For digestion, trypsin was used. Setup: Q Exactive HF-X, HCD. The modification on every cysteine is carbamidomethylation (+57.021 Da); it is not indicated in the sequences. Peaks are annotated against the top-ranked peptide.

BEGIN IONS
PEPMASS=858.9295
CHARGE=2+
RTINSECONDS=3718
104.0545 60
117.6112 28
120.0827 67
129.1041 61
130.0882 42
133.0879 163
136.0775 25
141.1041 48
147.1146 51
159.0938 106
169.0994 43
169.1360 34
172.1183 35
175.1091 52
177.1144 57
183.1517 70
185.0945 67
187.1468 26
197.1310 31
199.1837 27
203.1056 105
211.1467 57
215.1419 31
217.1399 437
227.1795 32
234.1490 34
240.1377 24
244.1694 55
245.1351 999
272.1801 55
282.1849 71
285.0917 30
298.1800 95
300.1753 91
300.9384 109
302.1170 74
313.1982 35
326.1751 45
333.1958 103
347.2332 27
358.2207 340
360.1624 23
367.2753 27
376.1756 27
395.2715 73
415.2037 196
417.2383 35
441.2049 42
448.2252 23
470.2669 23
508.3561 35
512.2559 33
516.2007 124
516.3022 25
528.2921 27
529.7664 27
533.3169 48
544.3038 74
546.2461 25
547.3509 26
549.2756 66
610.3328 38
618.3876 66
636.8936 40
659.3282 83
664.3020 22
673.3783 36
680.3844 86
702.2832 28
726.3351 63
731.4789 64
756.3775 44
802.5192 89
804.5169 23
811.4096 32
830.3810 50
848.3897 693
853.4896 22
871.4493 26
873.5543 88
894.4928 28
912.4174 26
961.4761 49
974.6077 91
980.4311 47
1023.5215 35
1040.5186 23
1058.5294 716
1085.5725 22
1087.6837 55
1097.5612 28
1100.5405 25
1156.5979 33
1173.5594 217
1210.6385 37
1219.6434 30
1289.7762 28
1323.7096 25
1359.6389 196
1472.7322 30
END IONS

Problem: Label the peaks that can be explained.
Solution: 104.0545 (imm(M)), 129.1041 (y(1)-H2O), 130.0882 (y(1)-NH3), 147.1146 (y(1)), 159.0938 (imm(W)), 183.1517 (internal PI-CO), 185.0945 (internal PS), 199.1837 (internal LI-CO), 211.1467 (internal PI), 217.1399 (a(2)), 227.1795 (internal LI), 245.1351 (b(2)), 272.1801 (internal IW-CO), 298.1800 (internal IPS), 300.1753 (internal IW), 302.1170 (internal WD), 326.1751 (internal DPI), 333.1958 (y(2)), 358.2207 (b(3)), 415.2037 (internal IWD), 448.2252 (y(3)), 512.2559 (internal IWDP), 516.2007 (internal PSDTD), 528.2921 (internal LIWD), 529.7664 (y(9)²⁺), 544.3038 (b(4)), 549.2756 (y(4)), 659.3282 (b(5)), 664.3020 (y(5)), 702.2832 (internal PSDTDW), 756.3775 (b(6)), 830.3810 (y(7)-H2O), 848.3897 (y(7)), 961.4761 (y(8)), 1040.5186 (y(9)-H2O), 1058.5294 (y(9)), 1173.5594 (y(10)), 1359.6389 (y(11)), 1472.7322 (y(12))

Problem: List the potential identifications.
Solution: MLIWDPIPSDTDWK
Match confidence: 99%

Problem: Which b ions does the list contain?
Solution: b2, b3, b4, b5 and b6.